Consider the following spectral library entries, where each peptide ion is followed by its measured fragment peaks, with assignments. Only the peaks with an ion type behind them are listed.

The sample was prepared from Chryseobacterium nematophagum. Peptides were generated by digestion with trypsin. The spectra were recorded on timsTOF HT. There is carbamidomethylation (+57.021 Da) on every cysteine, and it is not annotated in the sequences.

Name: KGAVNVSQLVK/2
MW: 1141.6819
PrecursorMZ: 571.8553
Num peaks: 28
246.182 2 y2
328.235 2 a4
339.200 1 b4-NH3
356.229 2 b4
359.266 2 y3
453.244 3 b5-NH3
470.275 4 b5
487.325 2 y4
541.348 2 a6
552.313 2 b6-NH3
562.844 3 parent-H2O++
569.341 9 b6
574.357 9 y5
638.361 6 b7-H2O
656.375 5 b7
673.426 6 y6
766.413 9 b8-H2O
784.432 24 b8
787.471 13 y7
869.518 5 y8-NH3
880.494 3 b9-NH3
886.539 4 y8
897.516 20 b9
957.572 4 y9
968.585 1 a10
996.581 6 b10
1014.598 15 y10
1142.692 100 parent
Reliability: 99%

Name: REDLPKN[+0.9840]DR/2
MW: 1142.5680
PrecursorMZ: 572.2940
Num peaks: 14
290.146 6 y2
384.153 1 b3-NH3
401.180 4 b3
405.173 5 y3
514.260 3 b4
563.288 2 parent-H2O++
630.321 1 y5
722.386 1 b6-NH3
739.408 6 b6
743.403 4 y6
854.437 12 b7
969.462 3 b8
987.474 1 y8
1143.579 100 parent
Reliability: 99%